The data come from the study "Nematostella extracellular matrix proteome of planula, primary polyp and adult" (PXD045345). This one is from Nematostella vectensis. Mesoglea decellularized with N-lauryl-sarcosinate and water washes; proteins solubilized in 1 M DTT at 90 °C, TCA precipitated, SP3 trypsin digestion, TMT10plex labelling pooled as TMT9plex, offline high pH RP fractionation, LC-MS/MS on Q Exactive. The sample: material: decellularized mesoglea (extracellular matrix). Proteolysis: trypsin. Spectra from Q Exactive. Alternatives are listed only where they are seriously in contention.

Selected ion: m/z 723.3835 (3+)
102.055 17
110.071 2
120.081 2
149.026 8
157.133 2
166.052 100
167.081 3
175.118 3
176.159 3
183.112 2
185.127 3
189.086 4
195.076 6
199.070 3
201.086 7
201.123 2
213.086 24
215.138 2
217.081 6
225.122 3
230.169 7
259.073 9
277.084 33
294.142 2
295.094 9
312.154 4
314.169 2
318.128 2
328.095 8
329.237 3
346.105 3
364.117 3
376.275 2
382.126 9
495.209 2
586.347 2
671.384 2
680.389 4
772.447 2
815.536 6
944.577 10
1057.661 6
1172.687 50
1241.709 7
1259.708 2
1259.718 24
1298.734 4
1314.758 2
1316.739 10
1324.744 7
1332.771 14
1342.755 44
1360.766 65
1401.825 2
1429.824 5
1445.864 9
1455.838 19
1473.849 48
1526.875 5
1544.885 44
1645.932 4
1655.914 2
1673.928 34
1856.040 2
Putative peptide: [TMT6plex]-VK[TMT6plex]EELDSTLAELSEM[Oxidation], probability 99%
Molecular formula: C87[13C]8H160N18[15N]2O34S | Calculated mass: 2167.1336 Da | Source protein: Tropomyosin (NEMVEDRAFT_v1g237239, Q6S5G5) | Position in protein: 228-242 | Protein's organism: Nematostella vectensis | Residues the ladder does not order: K2-E3
What each peak is:
* 102.06 = imm. E
* 157.13 = internal LA-CO
* 166.05 = y1
* 183.11 = internal LS-H2O
* 185.13 = internal LA
* 189.09 = internal ST
* 199.07 = internal SE-H2O
* 201.09 = internal AE
* 201.12 = internal LS
* 215.14 = internal TL
* 217.08 = internal SE
* 230.17 = cleaved tag
* 277.08 = y2-H2O
* 295.09 = y2
* 314.17 = internal LAE
* 318.13 = y3-CH4SO
* 329.24 = b1
* 364.12 = y3-H2O
* 382.13 = y3
* 495.21 = y4
* 815.54 = b3
* 944.58 = b4
* 1057.66 = b5
* 1172.69 = b6
* 1241.71 = b7-H2O
* 1259.72 = b7
* 1332.77 = a8
* 1342.76 = b8-H2O
* 1360.77 = b8
* 1445.86 = a9
* 1455.84 = b9-H2O
* 1473.85 = b9
* 1526.88 = b10-H2O
* 1544.89 = b10
* 1645.93 = a11
* 1655.91 = b11-H2O
* 1673.93 = b11
* 1856.04 = b13-H2O